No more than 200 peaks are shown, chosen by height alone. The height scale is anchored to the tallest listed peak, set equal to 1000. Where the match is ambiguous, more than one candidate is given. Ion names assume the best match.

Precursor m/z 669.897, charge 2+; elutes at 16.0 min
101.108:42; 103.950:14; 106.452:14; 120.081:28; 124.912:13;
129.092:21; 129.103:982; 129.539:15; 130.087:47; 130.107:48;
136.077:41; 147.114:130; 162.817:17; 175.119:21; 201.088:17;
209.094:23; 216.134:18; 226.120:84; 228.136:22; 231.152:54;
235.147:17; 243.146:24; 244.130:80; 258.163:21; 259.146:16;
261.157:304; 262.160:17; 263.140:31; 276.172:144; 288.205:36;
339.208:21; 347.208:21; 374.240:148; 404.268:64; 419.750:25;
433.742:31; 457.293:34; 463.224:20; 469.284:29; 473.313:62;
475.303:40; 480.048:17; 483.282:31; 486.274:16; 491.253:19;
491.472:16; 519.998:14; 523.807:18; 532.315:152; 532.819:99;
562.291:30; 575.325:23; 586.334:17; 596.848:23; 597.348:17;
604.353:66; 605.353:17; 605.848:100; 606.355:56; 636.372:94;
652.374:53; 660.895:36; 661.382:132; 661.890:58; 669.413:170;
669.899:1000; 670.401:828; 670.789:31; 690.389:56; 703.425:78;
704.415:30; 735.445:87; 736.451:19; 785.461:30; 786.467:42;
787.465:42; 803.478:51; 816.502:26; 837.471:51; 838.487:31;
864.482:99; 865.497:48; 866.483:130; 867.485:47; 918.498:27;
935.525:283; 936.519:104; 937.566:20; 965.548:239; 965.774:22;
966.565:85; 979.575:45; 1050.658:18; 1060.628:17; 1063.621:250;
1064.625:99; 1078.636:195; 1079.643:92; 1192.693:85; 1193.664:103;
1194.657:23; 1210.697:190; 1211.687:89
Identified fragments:
| m/z | ion |
|---|---|
| 669.90 | precursor++ |
| 129.10 | y1-H2O |
| 670.40 | precursor++ M+1 |
| 261.16 | y2 |
| 935.53 | y8 |
| 1063.62 | y9 |
| 965.55 | b8 |
| 1078.64 | b9 |
| 1210.70 | y10 |
| 532.32 | y9++ |
| 374.24 | y3 |
| 276.17 | b2 |
| 661.38 | precursor-NH3++ |
| 866.48 | b7 |
| 147.11 | y1 |
| 1193.66 | y10-NH3 |
| 605.85 | y10++ |
| 532.82 | y9++ M+1 |
| 864.48 | y7 |
| 1064.63 | y9 M+1 |
| 636.37 | y5 |
| 1079.64 | b9 M+1 |
| 735.45 | y6 |
| 1192.69 | b10 |
| 244.13 | y2-NH3 |
| 703.43 | b6 |
| 604.35 | b5 |
| 404.27 | b3 |
| 473.31 | y4 |
| 661.89 | precursor-NH3++ M+1 |
| 606.36 | y10++ M+1 |
| 130.11 | y1-H2O M+1 |
| 867.49 | b7 M+1 |
| 130.09 | y1-NH3 |
| 101.11 | a1 |
| 136.08 | Imm-Y |
| 475.30 | b4 |
| 660.90 | precursor-H2O++ |
| 457.29 | b4-H2O |
| 263.14 | int VY |
| 483.28 | b8++ |
| 433.74 | b7++ |
| 838.49 | a7 |
| 120.08 | Imm-F |
| 918.50 | y8-NH3 |
| 243.15 | y2-H2O |
| 1194.66 | y10-NH3 M+1 |
| 596.85 | b10++ |
| 228.14 | int LN |
| 258.16 | b2-H2O |
| 347.21 | int FKA |
| 463.22 | int AEVY |
| 736.45 | y6 M+1 |
| 491.25 | int EVYV |
| 523.81 | y9-NH3++ |
| 235.15 | int VY-CO |
| 201.09 | int AE |
| 262.16 | y2 M+1 |
| 605.35 | b5 M+1 |
| 597.35 | b10++ M+1 |
| 586.33 | b5-H2O |
| 1060.63 | b9-H2O |
| 259.15 | b2-NH3 |
Candidate peptides:
  KFKAEVYVLNK, probability 99%
Modified residues: none; Formula: C64H103N15O16; Theoretical neutral mass: 1337.7707 Da; Bond coverage: 10 of 10

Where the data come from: Experimental condition: material: cells; genotype: wild type; treatment: electron donor: ethanol; dose: 20 mM; medium: sulfate basal medium with cobalt and vitamin B12; time: mid-exponential phase. For digestion, trypsin was used. The fragmentation method was HCD, and the measurements were made on Orbitrap Exploris 480.